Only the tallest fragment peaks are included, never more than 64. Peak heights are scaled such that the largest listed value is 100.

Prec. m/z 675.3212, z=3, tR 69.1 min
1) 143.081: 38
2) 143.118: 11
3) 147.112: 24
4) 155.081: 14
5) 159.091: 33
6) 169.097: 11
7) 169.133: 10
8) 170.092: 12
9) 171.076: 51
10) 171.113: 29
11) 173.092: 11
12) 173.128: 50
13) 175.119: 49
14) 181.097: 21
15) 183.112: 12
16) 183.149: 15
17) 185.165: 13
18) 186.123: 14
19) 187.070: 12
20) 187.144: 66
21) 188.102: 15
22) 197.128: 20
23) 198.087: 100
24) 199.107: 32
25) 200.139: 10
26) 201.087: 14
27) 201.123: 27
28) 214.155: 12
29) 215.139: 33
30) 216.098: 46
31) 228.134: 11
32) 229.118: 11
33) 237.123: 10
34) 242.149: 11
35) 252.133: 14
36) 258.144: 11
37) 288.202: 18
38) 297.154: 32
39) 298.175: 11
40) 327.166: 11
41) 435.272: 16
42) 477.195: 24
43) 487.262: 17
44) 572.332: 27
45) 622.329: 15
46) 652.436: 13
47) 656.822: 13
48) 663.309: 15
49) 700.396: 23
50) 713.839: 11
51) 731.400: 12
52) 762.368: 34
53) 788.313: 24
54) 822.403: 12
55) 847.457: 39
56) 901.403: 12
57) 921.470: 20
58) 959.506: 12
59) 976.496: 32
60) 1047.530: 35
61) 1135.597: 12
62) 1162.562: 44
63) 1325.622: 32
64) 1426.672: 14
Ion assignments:
175.119	y(1) +R
288.202	y(2) +L
435.272	y(3) +F
572.332	y(4) +H
700.396	y(5) +Q
847.457	y(6) +F
976.496	y(7) +E
1047.530	y(8) +A
1162.562	y(9) +D
1325.622	y(10) +Y
663.309	y(10)++
1426.672	y(11) +T
713.839	y(11)++
762.368	y(12)++ +P
216.098	b(2) +(+57.02)-GT
198.087	b(2)-H2O
297.154	b(3)-H2O
188.102	a(2)
171.113	PT-CO internal
173.092	AE-CO internal
173.128	TV-CO internal
181.097	PT-H2O internal
183.112	TV-H2O internal
187.070	GE internal
199.107	PT internal
201.087	AE internal
201.123	TV internal
258.144	TVG internal
477.195	PTYD internal
Top candidate: (+57.02)-GTVGEPTYDAEFQHFLR (confidence 0.75)

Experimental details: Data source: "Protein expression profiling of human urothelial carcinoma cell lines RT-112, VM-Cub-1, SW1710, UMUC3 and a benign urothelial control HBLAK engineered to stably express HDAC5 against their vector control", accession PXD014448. Taxon: Homo sapiens. Conditions of this sample: strain: UM-UC-3; material: cultured cells; genotype: empty vector control; health: urothelial carcinoma; medium: DMEM GlutaMAX with 10% fetal calf serum. Digestion of the proteins employed trypsin. For these measurements the instrument was Q Exactive and fragmentation was done by HCD.